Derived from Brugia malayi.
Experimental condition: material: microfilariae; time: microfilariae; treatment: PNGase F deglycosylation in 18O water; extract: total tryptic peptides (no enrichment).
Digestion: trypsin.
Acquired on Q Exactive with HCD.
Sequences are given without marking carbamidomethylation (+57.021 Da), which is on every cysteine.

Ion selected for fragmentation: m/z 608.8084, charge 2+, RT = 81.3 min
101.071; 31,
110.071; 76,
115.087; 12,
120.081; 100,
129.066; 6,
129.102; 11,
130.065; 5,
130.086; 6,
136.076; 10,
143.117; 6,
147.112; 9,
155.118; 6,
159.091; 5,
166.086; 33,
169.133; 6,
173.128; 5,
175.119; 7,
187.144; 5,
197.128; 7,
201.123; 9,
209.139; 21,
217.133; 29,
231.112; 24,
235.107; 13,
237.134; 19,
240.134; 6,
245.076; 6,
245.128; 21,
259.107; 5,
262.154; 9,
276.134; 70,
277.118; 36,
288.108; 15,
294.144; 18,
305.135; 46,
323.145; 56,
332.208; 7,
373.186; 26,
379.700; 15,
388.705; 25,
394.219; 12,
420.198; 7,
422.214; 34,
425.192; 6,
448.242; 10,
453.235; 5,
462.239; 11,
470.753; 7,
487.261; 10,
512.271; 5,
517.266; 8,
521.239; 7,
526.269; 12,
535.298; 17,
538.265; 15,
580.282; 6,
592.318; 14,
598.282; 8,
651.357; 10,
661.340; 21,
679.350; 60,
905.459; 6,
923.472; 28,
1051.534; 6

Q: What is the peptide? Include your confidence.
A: GQHVLGSPFQF (0.99)

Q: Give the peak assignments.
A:
mz,ion
101.071,imm Q
110.071,imm H
120.081,imm F
166.086,y1
209.139,internal-HV-CO
217.133,internal-PF-CO
237.134,internal-HV
245.128,internal-PF
276.134,y2-H2O
277.118,y2-NH3
294.144,y2
305.135,b3-H2O
323.145,b3
373.186,internal-PFQ
379.700,b8-H2O²⁺
388.705,b8²⁺
394.219,a4
422.214,b4
453.235,b9-H2O²⁺
462.239,b9²⁺
517.266,b10-H2O²⁺
521.239,y4-NH3
526.269,b10²⁺
535.298,b5
538.265,y4
592.318,b6
651.357,a7
661.340,b7-H2O
679.350,b7
905.459,b9-H2O
923.472,b9
1051.534,b10

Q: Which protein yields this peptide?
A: Bm6990 (Bm6990, A0A1U7F3R9), residues 1763 to 1773; number of other genes with the same peptide: 1.

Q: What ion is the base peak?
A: It is imm F at m/z 120.081: the immonium ion of phenylalanine.

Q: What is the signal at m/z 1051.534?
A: The peak at m/z 1051.534 is the ion b10, which here means the first 10 residues (GQHVLGSPFQ), charge 1+.

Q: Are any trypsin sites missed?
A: Count: 0.